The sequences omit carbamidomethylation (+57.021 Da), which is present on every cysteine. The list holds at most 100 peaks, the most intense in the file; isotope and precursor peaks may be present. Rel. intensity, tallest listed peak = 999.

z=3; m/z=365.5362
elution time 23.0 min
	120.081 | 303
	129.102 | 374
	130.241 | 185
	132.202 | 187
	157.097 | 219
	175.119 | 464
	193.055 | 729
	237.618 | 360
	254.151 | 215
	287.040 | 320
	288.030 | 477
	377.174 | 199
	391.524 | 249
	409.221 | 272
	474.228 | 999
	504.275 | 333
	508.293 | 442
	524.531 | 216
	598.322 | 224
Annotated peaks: 175.119 = y1 +R | 377.174 = y3 +SD | 474.228 = y4 +P | 237.618 = y4(2+) | 409.221 = b4 | 508.293 = b5 +V
Candidate: HGTLVLPSDR (99%)
Elemental formula: C47H79N15O15; Calculated monoisotopic mass: 1093.5880 Da; Mass error: -1.1 ppm; Explained intensity: 40%; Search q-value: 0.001; Observed mass: 1093.587 Da; Order not shown by the fragments: H1-L4, S8-D9

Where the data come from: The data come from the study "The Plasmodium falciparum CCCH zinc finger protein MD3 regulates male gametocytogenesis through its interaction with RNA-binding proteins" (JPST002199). Sample conditions: organism: Plasmodium falciparum. Enzymatic digestion was performed using trypsin. The peptide ions were fragmented by HCD.